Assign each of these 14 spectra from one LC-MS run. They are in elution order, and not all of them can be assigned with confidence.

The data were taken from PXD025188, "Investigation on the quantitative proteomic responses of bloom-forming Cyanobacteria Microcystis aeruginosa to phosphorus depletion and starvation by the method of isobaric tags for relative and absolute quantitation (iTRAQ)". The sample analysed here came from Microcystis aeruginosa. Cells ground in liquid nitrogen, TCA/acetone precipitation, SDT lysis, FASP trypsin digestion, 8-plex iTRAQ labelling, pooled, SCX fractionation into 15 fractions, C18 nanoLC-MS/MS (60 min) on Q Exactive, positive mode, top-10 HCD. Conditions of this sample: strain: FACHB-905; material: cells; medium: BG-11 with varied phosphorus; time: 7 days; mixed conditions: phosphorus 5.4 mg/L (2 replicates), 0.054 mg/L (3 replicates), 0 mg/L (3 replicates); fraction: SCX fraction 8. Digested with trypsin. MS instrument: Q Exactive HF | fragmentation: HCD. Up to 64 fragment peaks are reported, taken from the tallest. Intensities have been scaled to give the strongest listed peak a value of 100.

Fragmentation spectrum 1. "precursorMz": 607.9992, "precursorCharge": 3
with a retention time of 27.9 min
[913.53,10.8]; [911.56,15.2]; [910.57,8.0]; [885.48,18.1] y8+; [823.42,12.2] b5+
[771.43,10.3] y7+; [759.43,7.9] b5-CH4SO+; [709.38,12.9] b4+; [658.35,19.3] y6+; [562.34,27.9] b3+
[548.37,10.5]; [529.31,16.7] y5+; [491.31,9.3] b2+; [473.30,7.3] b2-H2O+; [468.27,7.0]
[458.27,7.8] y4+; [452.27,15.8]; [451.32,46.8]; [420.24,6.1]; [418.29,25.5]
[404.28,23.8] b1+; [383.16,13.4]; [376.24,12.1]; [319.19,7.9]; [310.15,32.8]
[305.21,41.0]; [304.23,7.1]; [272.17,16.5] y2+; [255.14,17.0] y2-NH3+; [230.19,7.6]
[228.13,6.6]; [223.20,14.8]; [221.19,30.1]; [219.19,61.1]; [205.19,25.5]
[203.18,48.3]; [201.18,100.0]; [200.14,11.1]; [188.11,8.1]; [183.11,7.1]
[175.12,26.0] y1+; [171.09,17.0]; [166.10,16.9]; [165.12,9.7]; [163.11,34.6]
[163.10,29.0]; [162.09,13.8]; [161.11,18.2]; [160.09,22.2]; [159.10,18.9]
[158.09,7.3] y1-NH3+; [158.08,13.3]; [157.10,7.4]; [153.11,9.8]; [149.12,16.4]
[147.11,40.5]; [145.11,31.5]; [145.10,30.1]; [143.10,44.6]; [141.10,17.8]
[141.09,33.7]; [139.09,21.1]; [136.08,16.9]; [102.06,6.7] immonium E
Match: (+304.21)-VSAM(+15.99)NINIEASVPR selected as M+1
Reliability: 99%
Other candidates: n/a
Molecular formula: C70[13C]7H133N22[15N]O25S; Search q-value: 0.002; Taxon: Microcystis aeruginosa

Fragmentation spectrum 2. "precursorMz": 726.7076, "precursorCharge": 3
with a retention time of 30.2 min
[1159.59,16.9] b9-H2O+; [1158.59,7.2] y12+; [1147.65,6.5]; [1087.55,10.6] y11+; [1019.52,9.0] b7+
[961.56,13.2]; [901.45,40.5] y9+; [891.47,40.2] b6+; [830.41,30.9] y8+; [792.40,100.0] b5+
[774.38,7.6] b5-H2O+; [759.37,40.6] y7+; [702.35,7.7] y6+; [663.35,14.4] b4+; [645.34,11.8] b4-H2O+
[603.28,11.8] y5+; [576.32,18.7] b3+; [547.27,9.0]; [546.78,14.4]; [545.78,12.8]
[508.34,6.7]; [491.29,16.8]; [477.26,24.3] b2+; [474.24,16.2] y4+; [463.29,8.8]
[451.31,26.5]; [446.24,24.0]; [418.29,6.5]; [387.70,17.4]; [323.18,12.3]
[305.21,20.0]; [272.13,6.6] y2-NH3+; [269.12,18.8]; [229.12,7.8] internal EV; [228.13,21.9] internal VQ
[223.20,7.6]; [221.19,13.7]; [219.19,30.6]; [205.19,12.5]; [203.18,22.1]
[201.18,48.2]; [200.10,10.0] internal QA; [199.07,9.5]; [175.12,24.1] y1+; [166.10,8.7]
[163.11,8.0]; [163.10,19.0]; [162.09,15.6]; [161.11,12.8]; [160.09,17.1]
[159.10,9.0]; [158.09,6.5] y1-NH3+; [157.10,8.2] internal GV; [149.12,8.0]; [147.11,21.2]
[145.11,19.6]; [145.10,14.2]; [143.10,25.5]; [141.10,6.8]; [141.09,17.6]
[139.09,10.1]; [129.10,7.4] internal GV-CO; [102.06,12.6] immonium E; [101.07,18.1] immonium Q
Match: (+304.21)-GDVSEVQASVAAGVENANR selected as M+1
Reliability: 99%
Other candidates: n/a
Molecular formula: C82[13C]7H149N28[15N]O34; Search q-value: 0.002; Taxon: Microcystis aeruginosa

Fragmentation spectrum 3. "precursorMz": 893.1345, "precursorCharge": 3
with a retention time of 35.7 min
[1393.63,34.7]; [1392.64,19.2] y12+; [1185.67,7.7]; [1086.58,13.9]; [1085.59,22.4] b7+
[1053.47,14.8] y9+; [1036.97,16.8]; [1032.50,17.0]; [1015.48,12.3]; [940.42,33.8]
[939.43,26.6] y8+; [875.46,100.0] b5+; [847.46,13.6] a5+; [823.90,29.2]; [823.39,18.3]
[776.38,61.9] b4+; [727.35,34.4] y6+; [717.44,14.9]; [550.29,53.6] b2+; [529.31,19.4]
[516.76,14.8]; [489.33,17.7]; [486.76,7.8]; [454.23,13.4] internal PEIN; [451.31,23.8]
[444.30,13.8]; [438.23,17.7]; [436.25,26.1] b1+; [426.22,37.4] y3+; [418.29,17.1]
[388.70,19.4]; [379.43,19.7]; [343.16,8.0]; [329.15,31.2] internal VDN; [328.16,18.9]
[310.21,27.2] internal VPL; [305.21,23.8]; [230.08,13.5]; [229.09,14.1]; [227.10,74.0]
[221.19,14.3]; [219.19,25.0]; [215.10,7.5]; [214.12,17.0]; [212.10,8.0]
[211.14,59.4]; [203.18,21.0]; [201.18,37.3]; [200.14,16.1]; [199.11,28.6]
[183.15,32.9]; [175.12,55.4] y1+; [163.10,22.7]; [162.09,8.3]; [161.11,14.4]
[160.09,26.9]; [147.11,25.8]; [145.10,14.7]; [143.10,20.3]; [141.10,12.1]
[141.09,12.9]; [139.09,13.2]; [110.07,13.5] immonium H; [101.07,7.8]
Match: (+304.21)-MNPEVPLVVPEINPDSVDNHR selected as M+2
Reliability: 99%
Other candidates: n/a
Molecular formula: C109[13C]7H187N32[15N]O37S; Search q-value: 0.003; Taxon: Microcystis aeruginosa

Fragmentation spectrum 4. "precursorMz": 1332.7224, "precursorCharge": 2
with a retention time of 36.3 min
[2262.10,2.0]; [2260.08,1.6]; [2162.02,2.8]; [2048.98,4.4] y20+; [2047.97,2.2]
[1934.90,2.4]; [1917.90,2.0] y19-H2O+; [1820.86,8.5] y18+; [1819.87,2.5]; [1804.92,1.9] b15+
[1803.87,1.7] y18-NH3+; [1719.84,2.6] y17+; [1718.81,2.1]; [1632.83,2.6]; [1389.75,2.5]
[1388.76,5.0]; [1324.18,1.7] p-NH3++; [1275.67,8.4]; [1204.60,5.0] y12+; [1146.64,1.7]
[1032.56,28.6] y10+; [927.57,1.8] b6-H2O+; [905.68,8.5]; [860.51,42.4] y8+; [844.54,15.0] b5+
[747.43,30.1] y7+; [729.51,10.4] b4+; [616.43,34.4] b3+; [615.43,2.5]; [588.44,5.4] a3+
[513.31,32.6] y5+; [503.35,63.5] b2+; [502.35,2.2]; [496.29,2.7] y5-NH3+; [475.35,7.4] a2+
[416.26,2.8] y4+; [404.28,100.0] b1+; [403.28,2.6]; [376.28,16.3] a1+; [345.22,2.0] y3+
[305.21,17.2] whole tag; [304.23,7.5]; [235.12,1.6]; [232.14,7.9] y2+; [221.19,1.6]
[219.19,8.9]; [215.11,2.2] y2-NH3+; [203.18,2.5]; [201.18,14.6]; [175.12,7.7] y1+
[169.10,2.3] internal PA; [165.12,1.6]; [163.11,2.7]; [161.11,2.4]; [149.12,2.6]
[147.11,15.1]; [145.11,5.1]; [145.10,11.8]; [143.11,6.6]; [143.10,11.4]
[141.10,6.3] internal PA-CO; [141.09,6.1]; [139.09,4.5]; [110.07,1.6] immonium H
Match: (+304.21)-VVIIDTSN(+0.98)EIAGDGDIPHPAIGR
Reliability: 80%
Other candidates: (+304.21)-VVIIDTSNEIAGDGDIPHPAIGR selected as M+1 (confidence 5%)
Taxon: Microcystis aeruginosa

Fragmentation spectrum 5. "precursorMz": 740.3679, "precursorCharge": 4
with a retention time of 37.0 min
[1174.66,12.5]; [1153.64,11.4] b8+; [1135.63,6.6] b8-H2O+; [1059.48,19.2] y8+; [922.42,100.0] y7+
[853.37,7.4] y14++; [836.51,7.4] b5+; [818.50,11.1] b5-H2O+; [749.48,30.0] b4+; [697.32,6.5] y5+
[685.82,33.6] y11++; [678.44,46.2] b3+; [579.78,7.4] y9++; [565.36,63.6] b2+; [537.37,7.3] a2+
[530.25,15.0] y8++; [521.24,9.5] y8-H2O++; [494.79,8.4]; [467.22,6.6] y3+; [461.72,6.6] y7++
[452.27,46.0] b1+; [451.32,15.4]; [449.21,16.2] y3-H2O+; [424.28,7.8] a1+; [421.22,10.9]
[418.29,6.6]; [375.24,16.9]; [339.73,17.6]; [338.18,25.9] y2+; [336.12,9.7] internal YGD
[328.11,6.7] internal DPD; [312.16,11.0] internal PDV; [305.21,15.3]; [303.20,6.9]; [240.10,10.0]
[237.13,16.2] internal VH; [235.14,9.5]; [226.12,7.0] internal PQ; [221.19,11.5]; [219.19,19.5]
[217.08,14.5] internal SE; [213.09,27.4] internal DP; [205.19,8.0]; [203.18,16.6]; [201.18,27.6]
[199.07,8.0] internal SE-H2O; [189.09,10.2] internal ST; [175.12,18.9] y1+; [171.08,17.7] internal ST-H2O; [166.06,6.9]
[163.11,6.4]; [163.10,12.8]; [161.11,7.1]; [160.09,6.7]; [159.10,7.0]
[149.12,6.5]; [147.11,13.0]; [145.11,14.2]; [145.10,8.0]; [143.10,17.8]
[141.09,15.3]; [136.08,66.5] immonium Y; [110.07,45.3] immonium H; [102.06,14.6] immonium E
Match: (+304.21)-FLLASTSEVYGDPDVHPQTEEYR selected as M+1
Reliability: 99%
Other candidates: n/a
Molecular formula: C125[13C]7H197N32[15N]O44; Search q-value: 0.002; Taxon: Microcystis aeruginosa

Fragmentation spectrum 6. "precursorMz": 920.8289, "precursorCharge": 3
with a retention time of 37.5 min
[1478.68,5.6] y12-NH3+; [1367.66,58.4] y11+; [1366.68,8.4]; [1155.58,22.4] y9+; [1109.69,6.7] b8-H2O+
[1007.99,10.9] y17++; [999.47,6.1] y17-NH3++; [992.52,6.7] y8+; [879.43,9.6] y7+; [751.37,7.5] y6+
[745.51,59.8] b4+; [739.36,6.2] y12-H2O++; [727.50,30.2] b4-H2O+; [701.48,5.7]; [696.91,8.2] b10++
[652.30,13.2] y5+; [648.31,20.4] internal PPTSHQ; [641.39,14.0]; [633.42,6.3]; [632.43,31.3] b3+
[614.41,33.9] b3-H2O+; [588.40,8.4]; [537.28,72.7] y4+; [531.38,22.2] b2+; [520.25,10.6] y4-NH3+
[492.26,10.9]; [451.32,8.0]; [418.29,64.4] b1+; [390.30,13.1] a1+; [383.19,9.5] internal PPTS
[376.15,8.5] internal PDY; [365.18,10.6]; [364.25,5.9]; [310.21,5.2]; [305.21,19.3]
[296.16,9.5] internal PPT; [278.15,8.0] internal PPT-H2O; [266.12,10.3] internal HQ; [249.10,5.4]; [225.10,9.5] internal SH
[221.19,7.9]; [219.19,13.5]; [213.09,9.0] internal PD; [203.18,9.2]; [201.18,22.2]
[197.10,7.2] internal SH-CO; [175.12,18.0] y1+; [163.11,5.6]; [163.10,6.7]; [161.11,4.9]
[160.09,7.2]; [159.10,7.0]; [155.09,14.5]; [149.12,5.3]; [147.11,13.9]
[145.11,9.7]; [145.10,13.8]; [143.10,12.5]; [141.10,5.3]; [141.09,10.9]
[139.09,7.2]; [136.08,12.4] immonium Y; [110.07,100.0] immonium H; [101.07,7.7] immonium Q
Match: (+304.21)-ILTLPPTSHQPDYLQVN(+0.98)SQFR selected as M+1
Reliability: 90%
Other candidates: n/a
Molecular formula: C118[13C]7H195N32[15N]O37; Taxon: Microcystis aeruginosa

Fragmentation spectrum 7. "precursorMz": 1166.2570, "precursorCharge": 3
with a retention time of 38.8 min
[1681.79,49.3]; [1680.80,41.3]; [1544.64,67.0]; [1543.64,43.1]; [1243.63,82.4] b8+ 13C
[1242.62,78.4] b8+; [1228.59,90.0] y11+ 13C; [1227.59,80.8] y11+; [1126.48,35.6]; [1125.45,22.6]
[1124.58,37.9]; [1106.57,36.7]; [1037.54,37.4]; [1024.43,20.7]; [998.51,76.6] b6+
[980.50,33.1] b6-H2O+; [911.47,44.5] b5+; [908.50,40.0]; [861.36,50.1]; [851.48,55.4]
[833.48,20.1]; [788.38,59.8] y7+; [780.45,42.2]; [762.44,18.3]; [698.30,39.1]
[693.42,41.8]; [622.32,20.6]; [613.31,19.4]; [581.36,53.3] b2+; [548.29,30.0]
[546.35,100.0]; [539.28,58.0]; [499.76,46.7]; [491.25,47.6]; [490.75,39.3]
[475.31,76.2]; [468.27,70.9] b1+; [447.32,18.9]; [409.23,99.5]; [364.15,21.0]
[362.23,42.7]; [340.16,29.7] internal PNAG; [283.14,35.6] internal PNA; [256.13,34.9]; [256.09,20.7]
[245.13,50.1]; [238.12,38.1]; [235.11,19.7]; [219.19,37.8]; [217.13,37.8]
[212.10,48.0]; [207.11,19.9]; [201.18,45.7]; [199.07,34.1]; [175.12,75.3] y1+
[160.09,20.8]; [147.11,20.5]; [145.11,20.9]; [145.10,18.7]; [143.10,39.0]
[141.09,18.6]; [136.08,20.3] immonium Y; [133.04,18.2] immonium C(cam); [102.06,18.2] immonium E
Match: (+304.21)-YLSENSPFIVSC(+57.02)IPNAGLPENVGGQAHYR selected as M+3
Reliability: 55%
Other candidates: (+304.21)-YLSENSPFIVSC(+57.02)IPN(+0.98)AGLPENVGGQAHYR selected as M+2 (confidence 35%)
Taxon: Microcystis aeruginosa

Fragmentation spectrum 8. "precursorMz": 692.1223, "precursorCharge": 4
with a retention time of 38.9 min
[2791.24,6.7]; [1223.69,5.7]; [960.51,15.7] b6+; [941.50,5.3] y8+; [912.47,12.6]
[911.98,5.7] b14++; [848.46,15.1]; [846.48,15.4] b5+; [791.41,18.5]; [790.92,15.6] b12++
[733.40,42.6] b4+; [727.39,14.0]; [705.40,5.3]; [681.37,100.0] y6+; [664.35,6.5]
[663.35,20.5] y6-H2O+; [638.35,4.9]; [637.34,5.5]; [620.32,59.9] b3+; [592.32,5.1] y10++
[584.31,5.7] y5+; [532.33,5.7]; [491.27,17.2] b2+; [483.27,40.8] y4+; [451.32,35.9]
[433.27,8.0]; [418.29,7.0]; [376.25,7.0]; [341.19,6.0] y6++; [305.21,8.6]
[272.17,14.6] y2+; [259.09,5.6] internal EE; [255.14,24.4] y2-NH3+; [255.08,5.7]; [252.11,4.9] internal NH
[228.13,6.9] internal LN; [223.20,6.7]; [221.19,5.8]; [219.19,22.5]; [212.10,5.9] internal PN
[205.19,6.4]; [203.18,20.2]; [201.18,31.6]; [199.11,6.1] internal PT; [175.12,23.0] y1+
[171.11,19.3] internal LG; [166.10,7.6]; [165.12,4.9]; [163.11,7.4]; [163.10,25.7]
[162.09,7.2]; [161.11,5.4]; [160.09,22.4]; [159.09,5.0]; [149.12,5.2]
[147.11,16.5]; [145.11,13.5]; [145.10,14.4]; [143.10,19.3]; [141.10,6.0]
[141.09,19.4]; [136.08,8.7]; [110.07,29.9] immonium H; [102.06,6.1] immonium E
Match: (+304.21)-GEEILNLGANHQLEFIPTPNPR selected as M+2
Reliability: 50%
Other candidates: (+304.21)-GEEILNLGAN(+0.98)HQLEFIPTPNPR selected as M+1 (confidence 45%)
Taxon: Microcystis aeruginosa

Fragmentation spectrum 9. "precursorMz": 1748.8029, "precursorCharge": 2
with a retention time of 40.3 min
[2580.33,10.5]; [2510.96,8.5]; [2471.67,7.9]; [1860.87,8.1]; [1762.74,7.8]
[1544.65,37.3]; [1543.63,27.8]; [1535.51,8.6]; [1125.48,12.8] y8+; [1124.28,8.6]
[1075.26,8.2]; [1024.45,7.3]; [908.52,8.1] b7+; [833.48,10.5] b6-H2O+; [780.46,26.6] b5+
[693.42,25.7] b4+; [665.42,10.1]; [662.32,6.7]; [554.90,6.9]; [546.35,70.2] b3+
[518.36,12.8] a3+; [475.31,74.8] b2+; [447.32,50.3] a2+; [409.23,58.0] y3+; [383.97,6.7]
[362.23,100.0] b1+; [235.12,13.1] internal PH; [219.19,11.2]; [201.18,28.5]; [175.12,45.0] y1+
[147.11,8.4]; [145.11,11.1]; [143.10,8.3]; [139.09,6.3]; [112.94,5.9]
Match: (+304.21)-GLAFSAGESFESTFSEPGTYTYYC(+57.02)EPHR selected as M+2
Reliability: 90%
Other candidates: n/a
Molecular formula: C150[13C]7H220N37[15N]O51S; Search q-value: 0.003; Taxon: Microcystis aeruginosa

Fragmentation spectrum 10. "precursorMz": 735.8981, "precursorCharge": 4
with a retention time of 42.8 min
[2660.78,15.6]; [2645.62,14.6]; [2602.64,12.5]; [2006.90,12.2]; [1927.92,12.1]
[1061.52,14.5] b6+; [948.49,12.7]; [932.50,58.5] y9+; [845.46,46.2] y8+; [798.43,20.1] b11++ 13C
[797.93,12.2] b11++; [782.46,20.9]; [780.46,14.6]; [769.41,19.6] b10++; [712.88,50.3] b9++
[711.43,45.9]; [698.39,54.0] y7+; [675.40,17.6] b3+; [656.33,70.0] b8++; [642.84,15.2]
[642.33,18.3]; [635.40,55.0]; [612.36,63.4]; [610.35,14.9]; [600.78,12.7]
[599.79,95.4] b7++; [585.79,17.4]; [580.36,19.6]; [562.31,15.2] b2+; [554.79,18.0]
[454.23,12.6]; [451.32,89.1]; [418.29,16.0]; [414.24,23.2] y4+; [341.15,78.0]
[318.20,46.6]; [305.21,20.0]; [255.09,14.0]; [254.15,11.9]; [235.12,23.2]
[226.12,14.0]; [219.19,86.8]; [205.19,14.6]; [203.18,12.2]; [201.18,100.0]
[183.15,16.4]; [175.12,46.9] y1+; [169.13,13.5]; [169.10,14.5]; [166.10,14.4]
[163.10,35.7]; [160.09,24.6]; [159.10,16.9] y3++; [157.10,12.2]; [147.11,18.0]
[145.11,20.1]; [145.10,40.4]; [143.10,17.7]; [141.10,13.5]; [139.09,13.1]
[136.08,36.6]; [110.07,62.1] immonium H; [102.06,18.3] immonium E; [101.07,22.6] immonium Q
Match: (+304.21)-QELPEC(+57.02)HILLGVSNISFGLNPAAR selected as M+1
Reliability: 85%
Other candidates: (+304.21)-QELPEC(+57.02)HILLGVSN(+0.98)ISFGLNPAAR (confidence 15%)
Molecular formula: C123[13C]7H211N36[15N]O38S; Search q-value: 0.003; Taxon: Microcystis aeruginosa

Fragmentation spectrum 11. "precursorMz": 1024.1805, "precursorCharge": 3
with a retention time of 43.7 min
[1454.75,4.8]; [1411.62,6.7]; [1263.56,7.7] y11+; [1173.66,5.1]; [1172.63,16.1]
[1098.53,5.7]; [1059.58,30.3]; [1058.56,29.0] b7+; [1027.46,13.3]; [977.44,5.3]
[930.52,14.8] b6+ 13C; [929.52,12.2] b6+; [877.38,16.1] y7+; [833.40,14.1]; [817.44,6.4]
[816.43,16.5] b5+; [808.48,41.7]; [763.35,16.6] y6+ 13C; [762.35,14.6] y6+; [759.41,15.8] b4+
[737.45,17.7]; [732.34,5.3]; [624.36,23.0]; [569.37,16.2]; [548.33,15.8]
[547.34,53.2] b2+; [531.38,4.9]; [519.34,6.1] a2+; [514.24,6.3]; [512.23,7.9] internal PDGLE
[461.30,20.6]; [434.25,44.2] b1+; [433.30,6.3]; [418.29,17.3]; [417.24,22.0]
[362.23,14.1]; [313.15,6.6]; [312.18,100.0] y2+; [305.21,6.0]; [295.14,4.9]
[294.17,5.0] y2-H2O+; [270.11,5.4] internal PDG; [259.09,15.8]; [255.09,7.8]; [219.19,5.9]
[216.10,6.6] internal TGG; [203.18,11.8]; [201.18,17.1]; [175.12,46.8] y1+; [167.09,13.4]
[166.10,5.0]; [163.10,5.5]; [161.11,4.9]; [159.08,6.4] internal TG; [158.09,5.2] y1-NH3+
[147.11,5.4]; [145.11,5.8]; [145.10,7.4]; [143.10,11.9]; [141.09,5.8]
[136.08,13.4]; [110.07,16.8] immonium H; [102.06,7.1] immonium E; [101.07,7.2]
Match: (+304.21)-ELPDGLEITGGTGLFGTEVDSFTDHR selected as M+3
Reliability: 90%
Other candidates: n/a
Molecular formula: C127[13C]7H207N34[15N]O47; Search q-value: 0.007; Taxon: Microcystis aeruginosa

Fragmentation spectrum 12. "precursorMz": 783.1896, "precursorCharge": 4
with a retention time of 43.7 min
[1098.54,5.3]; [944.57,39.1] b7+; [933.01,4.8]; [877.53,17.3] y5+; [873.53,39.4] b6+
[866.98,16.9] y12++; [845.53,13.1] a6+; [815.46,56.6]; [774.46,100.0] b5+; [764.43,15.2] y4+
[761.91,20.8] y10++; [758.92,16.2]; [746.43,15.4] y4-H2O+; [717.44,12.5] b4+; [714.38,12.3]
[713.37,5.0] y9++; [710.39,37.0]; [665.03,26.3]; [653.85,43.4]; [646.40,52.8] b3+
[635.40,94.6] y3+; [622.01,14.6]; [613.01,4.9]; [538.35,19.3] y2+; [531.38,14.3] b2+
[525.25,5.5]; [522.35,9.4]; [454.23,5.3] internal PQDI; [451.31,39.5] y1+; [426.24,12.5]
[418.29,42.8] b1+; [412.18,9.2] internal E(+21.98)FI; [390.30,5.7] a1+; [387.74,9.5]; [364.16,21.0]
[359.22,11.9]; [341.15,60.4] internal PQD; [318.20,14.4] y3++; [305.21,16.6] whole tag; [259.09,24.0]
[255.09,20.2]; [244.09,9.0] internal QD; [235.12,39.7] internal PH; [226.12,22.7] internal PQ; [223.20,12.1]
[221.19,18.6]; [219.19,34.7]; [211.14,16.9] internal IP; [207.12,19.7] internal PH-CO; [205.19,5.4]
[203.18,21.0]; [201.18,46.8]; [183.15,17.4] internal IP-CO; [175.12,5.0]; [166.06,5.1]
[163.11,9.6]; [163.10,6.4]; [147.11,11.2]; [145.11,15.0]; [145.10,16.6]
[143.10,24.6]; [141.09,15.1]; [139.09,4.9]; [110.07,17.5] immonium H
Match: (+304.21)-LLDAGVAPQDIPLPHEFILEPSK(+304.21) plus a sodium ion in place of a proton (+21.982 Da), site not determined
Reliability: 90%
Other candidates: n/a
Taxon: Microcystis aeruginosa

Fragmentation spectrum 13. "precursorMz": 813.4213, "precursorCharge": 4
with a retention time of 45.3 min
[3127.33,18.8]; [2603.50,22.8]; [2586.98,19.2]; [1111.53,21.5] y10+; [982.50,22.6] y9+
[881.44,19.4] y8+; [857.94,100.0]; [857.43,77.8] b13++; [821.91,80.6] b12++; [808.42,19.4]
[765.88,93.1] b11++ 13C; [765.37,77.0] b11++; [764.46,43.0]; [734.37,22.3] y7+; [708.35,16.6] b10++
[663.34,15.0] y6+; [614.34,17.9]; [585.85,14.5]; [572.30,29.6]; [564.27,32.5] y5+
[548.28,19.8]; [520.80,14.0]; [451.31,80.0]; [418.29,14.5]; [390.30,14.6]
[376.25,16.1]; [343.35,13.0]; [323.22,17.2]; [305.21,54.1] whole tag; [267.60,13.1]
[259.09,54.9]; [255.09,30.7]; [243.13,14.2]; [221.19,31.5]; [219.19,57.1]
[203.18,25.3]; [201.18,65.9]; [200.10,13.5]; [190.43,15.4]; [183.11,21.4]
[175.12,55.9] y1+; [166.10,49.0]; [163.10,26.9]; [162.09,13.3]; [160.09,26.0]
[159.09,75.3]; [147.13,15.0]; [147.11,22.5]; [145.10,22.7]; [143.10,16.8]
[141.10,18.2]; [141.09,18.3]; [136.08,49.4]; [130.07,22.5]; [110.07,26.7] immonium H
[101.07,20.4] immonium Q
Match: (+304.21)-GVMVEHQGLC(+57.02)NLALAQIQ(+0.98)TFAVSSQSR selected as M+1
Reliability: 75%
Other candidates: (+304.21)-GVMVEHQGLC(+57.02)NLALAQIQTFAVSSQSR selected as M+2 (confidence 10%); anything else (confidence 15%)
Taxon: Microcystis aeruginosa

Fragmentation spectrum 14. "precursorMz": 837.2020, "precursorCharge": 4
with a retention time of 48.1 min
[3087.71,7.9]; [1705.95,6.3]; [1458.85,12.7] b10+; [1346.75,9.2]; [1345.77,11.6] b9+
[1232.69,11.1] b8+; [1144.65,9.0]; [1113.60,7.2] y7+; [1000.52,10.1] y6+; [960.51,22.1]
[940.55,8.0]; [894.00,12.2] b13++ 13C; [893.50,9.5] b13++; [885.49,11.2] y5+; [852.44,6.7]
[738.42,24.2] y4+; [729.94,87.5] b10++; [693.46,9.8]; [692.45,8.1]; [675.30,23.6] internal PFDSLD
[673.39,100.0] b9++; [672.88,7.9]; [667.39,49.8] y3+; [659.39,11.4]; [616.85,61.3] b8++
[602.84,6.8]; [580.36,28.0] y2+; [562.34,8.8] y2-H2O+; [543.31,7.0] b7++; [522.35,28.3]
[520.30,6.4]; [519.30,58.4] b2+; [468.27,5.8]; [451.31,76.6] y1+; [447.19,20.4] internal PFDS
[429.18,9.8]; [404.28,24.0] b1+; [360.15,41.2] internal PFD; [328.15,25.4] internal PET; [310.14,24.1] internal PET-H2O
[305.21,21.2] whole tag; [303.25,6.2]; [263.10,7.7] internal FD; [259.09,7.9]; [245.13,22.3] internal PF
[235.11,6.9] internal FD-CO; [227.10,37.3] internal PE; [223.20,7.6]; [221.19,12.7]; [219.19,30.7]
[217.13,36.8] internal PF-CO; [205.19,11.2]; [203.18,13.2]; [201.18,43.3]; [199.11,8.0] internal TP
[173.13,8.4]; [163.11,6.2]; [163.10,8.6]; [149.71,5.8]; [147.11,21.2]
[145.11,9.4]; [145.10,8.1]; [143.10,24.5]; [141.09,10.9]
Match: (+304.21)-VDPVRDVFILPETPFDSLDFASEK(+304.21) selected as M+1
Reliability: 99%
Other candidates: n/a
Molecular formula: C140[13C]14H238N34[15N]2O46; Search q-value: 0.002; Taxon: Microcystis aeruginosa